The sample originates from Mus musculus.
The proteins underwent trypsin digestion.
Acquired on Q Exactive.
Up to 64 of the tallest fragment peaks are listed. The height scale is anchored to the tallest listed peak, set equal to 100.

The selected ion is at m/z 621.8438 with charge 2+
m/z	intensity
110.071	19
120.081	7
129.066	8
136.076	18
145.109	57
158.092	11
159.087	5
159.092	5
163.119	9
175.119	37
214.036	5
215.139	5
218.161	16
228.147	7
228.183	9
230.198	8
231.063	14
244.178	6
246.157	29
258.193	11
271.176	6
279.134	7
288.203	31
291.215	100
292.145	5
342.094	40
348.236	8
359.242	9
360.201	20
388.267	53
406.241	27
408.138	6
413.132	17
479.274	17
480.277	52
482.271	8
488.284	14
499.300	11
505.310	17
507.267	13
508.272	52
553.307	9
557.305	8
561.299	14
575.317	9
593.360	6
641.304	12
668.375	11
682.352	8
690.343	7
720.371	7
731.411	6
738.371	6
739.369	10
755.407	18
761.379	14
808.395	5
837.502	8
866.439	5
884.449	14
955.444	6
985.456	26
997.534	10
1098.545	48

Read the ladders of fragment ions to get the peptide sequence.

The precursor ion (m/z 621.8438, charge 2+) has a neutral mass of 1241.673 Da.

y series | from C-terminus | start H2O + H+ (19.018):
y1 291.215: +272.197 = K(+144.10)
y2 406.241: +115.026 = D
y3 505.310: +99.069 = V
y4 668.375: +163.065 = Y
y5 755.407: +87.032 = S
y6 884.449: +129.042 = E
y7 997.534: +113.085 = L/I
MH+ - last y ion: 245.15 = T with the terminal +144.10

b fragments, read from the N-terminus, starting with one proton (1.007):
b1 246.157: +245.150 = T with the terminal +144.10
b2 359.242: +113.085 = L/I
b3 488.284: +129.042 = E
b4 575.317: +87.033 = S

The peptide that matches is (+144.10)-TIESYVDK(+144.10), with a calculated mass of 1241.675 Da. The mass differences alone cannot distinguish L from I.

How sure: secure
Ions assigned:
136.076  imm Y
145.109  tag ion
218.161  a1
246.157  b1
291.215  y1
359.242  b2
406.241  y2
488.284  b3
505.310  y3
557.305  b4-H2O
575.317  b4
668.375  y4
720.371  b5-H2O
755.407  y5
866.439  y6-H2O
884.449  y6
997.534  y7